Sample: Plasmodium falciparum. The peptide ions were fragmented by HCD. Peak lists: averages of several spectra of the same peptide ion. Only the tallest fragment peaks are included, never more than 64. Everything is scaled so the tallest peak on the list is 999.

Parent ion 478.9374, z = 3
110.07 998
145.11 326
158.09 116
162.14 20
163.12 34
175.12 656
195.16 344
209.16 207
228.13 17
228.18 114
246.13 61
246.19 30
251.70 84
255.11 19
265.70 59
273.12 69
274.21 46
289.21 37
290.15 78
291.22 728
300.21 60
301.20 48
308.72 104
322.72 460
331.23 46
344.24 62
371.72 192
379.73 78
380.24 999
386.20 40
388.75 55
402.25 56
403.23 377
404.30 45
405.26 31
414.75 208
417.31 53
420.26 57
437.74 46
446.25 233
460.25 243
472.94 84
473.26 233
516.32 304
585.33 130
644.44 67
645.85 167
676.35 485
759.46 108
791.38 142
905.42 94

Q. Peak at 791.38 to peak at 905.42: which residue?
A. The match is asparagine (N): gap 114.04, residue mass 114.04.

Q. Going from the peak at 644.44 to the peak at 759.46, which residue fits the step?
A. Spacing 115.02 -> aspartate (D), residue mass 115.03.

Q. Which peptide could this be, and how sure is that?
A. [+144.1021]-K[+144.1021]INDC[+57.0215]IIDR (confidence 0.99)

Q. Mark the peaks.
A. 145.11 whole tag, 158.09 y1-NH3+, 175.12 y1+, 209.16 b1++, 228.13 IN internal, 265.70 b2++, 273.12 y2-NH3+, 290.15 y2+, 322.72 b3++, 371.72 b4-NH3++, 380.24 b4++, 386.20 y3-NH3+, 403.23 y3+, 417.31 b1+, 460.25 b5++, 472.94 precursor-H2O+++, 473.26 precursor-NH3+++, 516.32 y4+, 644.44 b3+, 676.35 y5+, 759.46 b4+, 791.38 y6+, 905.42 y7+

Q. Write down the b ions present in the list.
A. b1, b2, b3, b4 and b5.

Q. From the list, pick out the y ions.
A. y1, y2, y3, y4, y5, y6 and y7.

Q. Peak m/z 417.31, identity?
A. m/z: 417.31 | Ion: b1+ | Description: the first residue (K), charge 1+